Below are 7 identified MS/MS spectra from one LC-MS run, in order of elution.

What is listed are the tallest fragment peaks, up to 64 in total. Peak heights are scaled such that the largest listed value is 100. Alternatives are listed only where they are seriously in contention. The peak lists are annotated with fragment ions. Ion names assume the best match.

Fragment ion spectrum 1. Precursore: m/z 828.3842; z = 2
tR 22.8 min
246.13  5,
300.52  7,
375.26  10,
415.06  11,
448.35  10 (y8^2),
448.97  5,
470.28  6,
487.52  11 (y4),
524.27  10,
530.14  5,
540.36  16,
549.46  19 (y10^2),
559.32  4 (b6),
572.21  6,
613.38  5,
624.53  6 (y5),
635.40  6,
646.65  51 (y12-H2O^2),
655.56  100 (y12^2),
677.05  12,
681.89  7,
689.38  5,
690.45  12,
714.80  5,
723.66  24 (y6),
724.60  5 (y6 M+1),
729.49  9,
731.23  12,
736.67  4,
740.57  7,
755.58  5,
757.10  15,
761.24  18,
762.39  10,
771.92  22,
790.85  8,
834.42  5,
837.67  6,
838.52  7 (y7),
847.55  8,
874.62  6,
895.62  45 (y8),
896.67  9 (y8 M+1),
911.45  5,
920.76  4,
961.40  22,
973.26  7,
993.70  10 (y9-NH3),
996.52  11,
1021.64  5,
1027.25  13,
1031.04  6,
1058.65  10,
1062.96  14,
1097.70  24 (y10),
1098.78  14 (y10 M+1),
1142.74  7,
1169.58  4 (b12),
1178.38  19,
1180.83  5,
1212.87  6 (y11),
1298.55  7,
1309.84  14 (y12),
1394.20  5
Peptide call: GSSDPDSN(deam)GDVHKLAR
Confidence: 99%
Could also be: none close
Modified residues: deamidation on N8; Precursor error: -0.5 ppm; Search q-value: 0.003; Stretches of unproven order: G1-D4, S7-N8, K13-R16

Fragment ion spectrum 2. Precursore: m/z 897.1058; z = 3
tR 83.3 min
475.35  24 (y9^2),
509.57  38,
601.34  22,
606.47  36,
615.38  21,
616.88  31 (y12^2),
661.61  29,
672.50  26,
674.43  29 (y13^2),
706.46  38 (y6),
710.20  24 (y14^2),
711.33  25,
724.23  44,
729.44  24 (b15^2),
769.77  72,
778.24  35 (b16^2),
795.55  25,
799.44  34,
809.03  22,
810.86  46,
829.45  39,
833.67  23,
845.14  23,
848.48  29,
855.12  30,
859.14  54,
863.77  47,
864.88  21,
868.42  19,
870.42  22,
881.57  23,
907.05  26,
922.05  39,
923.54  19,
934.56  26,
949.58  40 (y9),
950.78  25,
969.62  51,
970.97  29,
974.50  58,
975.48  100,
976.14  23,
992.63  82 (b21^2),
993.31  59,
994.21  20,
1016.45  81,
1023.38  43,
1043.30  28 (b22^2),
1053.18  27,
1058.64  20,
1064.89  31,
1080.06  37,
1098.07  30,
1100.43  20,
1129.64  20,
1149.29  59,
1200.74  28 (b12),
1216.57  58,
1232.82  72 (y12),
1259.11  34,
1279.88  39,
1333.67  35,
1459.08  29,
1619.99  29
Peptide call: AALDGRGPSIYVAADPSVGSVTN(deam)GEER
Confidence: 85%
Could also be: none close
Modified residues: deamidation on N23; Precursor error: -1.3 ppm; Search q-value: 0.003; Stretches of unproven order: A1-V12, S17-V18, G19-V21, N23-R27

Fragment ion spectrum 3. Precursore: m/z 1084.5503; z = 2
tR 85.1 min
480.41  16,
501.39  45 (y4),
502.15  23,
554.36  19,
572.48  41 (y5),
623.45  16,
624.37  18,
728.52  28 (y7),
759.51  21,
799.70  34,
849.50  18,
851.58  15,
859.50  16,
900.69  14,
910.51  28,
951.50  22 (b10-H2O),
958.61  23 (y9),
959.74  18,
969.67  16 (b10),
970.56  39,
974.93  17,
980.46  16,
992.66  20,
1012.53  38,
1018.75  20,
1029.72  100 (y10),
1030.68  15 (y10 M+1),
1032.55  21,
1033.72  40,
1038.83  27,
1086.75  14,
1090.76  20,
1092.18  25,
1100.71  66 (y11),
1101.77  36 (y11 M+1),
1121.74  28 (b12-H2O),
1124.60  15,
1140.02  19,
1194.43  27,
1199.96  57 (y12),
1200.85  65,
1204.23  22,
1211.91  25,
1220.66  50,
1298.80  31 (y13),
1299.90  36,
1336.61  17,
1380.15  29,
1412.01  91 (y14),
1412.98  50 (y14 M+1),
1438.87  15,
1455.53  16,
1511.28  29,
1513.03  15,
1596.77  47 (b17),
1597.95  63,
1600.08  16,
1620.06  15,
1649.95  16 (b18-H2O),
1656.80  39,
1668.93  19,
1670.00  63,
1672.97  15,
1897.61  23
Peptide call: ASQADNAVLVVAADDGVAPQTR
Confidence: 90%
Could also be: none close
Modified residues: none; Precursor error: -0.4 ppm; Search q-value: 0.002; Stretches of unproven order: A1-V8, G16-V17, P19-R22

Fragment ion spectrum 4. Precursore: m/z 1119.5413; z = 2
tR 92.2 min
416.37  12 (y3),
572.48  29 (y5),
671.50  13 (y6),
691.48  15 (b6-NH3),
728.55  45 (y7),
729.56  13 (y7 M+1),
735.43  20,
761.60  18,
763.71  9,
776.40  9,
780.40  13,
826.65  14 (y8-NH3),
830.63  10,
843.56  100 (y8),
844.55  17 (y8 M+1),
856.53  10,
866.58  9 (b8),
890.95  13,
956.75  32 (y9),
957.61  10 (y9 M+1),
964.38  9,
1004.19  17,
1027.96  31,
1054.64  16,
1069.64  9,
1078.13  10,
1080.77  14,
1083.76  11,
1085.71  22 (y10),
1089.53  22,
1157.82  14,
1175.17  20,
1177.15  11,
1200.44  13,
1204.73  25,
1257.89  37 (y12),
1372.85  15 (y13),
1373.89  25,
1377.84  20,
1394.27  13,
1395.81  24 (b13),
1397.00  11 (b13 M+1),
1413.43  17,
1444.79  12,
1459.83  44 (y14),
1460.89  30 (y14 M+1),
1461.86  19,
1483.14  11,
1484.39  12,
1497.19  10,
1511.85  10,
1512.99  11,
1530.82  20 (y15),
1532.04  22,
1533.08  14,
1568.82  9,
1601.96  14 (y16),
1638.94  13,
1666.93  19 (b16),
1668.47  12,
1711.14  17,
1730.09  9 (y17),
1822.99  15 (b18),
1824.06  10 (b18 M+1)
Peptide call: TLYMQAASDGDELN(deam)GVGVIQR
Confidence: 99%
Could also be: none close
Modified residues: deamidation on N14; Precursor error: +2.1 ppm; Stretches of unproven order: T1-M4, G10-D11, G17-V18, I19-R21

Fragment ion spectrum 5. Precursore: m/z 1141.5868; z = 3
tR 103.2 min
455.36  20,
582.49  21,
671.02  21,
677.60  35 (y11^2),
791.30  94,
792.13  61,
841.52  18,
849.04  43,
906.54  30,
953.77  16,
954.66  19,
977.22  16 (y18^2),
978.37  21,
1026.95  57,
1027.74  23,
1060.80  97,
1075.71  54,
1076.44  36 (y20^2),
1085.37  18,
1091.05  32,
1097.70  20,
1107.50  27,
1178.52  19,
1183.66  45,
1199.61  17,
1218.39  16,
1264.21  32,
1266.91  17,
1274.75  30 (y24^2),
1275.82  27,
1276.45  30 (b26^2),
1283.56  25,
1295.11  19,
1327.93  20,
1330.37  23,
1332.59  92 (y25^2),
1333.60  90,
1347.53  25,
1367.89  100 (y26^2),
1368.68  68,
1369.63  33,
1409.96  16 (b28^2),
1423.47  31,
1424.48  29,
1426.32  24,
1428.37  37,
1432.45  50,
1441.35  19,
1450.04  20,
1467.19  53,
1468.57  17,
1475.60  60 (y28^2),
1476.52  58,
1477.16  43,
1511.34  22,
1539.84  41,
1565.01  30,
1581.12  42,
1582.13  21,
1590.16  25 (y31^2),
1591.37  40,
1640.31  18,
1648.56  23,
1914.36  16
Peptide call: MITGASQADNAVLVVAADDGVAPQTREHVFLAR
Confidence: 90%
Could also be: none close
Modified residues: none; Precursor error: -0.8 ppm; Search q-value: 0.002; Stretches of unproven order: M1-I2, T3-A5, S6-Q7, N10-L13, A16-A22, P23-R26, E27-H28, V29-R33

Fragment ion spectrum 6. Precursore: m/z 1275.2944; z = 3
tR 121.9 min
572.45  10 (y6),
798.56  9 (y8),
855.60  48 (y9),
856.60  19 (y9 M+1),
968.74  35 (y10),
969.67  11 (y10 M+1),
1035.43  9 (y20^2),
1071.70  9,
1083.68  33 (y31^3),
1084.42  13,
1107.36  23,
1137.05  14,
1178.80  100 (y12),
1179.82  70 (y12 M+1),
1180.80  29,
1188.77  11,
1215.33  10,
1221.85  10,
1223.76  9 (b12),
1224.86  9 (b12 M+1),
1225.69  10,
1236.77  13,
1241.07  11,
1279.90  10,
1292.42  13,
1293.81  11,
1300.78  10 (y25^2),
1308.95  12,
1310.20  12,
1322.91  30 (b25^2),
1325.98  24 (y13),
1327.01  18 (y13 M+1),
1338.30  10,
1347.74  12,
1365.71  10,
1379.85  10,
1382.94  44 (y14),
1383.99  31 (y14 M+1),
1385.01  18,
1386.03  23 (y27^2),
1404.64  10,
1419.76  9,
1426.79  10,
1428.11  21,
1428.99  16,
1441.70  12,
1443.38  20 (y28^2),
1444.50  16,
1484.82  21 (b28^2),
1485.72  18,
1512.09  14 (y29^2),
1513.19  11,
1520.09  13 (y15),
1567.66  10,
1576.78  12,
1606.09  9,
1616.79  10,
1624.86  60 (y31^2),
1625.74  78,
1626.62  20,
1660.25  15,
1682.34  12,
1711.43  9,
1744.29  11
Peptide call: FLAATAPEHDAVQ(deam)AEMAAYADEHGFPIIGPEAGGVLR with an M+1 precursor
Confidence: 90%
Could also be: none close
Modified residues: deamidation on Q13; Stretches of unproven order: F1-A6, P7-E8, A11-V12, Q13-A17, A18-E22, P26-I27, P30-E31, A32-R37

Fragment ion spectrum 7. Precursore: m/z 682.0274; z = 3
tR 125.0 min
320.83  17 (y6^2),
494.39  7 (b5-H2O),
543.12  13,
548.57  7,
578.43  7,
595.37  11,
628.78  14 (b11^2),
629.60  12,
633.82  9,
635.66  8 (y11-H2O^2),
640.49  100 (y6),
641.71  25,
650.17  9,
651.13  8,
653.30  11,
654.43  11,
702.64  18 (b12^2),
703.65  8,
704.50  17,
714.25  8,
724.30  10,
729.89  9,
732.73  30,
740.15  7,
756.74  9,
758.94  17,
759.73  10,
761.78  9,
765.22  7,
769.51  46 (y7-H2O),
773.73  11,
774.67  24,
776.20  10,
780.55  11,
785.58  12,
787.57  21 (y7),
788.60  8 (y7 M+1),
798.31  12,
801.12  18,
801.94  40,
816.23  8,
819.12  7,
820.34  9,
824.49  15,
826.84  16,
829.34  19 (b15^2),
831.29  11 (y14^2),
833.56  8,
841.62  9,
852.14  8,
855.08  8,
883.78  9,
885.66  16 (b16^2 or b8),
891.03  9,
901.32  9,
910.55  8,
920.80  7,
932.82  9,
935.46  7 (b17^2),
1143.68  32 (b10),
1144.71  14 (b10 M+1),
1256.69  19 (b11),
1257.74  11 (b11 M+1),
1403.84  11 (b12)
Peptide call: VILGEDEEEELFPGVLVR with an M+1 precursor
Confidence: 90%
Could also be: none close
Modified residues: none; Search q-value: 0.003; Stretches of unproven order: V1-G4, E5-E10, P13-V15, L16-V17

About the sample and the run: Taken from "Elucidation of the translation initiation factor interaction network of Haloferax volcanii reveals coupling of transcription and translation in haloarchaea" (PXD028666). In terms of species, the sample is from Haloferax volcanii. Nickel-chelating Sepharose affinity eluates dialyzed, trypsin digested, C18 desalted; nanoLC on 50 cm C18 column, Orbitrap Velos Pro, data-dependent CID or HCD MS/MS; Proteome Discoverer SEQUEST search. Sample details: material: cytoplasmic extract, nickel affinity eluate; extract: His6-tag co-affinity isolation, tryptic digest. Digest: trypsin. Spectra were recorded on LTQ Orbitrap Velos using CID fragmentation. Fragment masses are of low resolution, good to about 0.5 m/z.